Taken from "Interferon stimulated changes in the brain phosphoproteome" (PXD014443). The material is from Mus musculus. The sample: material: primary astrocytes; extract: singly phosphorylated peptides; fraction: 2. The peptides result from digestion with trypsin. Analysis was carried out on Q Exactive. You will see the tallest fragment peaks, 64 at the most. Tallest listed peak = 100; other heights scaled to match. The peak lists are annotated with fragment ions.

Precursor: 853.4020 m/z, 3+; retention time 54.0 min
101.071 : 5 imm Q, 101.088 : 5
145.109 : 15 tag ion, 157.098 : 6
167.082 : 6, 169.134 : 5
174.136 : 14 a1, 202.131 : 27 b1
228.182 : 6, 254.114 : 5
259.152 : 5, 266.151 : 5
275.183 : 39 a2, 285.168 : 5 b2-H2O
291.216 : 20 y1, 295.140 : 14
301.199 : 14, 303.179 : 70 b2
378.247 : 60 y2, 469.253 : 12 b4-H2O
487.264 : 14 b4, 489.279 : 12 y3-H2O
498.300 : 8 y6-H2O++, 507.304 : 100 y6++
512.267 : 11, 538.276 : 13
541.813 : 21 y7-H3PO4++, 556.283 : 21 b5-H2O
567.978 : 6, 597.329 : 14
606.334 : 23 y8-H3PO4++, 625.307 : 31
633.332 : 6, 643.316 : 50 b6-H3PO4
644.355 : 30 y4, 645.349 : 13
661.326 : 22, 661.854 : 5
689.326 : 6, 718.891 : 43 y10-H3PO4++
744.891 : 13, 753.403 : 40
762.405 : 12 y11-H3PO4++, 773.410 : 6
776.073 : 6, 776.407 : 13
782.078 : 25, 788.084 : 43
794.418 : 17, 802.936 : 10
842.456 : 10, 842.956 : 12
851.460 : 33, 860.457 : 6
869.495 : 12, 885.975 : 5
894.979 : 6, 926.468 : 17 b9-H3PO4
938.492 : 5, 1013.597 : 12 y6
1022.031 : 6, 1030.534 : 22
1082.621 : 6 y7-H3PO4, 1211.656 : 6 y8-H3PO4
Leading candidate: [iTRAQ4plex]-GTPSSS[Phospho]PVSPQES[Phospho]PK[iTRAQ4plex]HESK[iTRAQ4plex] (0.45); [iTRAQ4plex]-GTPSSSPVS[Phospho]PQES[Phospho]PK[iTRAQ4plex]HESK[iTRAQ4plex] (0.40); [iTRAQ4plex]-GTPSS[Phospho]SPVSPQES[Phospho]PK[iTRAQ4plex]HESK[iTRAQ4plex] (0.15)
From protein: Sorbin and SH3 domain-containing protein 1 (Sorbs1, Q62417)